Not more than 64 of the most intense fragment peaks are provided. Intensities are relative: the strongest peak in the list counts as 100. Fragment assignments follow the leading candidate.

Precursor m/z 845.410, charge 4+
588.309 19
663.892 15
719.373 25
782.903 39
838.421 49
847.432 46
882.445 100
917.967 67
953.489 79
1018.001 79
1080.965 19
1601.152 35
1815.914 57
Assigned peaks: y10^2 (588.309), y13^2 (782.903), y14-NH3^2 (838.421), y15^2 (882.445), y16^2 (917.967), y17^2 (953.489), y18^2 (1018.001)
Potential peptides:
1. GFGFVTM(+15.99)SSVSEVEAAAQQFNGYELDGRPLR: 60%
Measured neutral mass: 3377.611 Da

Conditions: Sample origin: Arabidopsis thaliana. Sample conditions: strain: Col-0; time: 2.5 weeks growth; medium: soil, 16 hour photoperiod. Proteolysis: trypsin. What were the spectra measured on? Q Exactive.